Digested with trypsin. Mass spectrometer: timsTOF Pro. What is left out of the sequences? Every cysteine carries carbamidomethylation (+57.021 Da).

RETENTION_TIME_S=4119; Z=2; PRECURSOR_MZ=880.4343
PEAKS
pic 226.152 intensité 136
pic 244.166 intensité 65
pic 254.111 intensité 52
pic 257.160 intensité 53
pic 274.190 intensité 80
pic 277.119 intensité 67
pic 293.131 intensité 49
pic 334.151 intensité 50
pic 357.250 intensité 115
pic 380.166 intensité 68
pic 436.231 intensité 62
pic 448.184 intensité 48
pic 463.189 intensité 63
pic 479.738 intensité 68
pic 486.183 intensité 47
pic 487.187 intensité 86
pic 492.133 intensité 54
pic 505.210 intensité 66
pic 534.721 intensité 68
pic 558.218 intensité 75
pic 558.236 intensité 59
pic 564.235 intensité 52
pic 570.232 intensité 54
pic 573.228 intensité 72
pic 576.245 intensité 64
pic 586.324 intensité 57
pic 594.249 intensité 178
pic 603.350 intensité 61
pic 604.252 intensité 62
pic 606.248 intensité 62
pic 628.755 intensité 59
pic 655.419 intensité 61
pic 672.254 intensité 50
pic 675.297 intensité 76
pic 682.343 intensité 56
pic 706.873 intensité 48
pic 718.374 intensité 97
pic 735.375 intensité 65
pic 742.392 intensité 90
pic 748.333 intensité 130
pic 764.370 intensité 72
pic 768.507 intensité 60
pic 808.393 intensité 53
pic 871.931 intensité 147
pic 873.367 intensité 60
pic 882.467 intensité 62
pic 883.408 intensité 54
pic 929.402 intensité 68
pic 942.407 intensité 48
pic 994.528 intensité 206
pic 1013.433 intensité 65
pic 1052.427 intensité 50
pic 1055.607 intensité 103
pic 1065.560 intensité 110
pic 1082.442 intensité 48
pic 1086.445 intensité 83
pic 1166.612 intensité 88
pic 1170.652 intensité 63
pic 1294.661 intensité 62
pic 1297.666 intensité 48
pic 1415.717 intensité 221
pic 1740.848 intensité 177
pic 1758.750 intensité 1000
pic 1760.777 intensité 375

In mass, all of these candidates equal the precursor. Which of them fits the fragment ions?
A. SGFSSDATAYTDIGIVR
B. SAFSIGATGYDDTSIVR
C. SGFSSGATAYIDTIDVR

C.

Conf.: 0.99
Peak labels:
y2-NH3	257.160
y2	274.190
b5-H2O	448.184
b6-H2O	505.210
b7-H2O	576.245
y5-NH3	586.324
b7	594.249
y5	603.350
y13-H2O²⁺	682.343
y6	718.374
b9-H2O	748.333
y15²⁺	808.393
p-NH3²⁺	871.931
b10	929.402
y8	994.528
y9	1065.560
y10	1166.612
y12	1294.661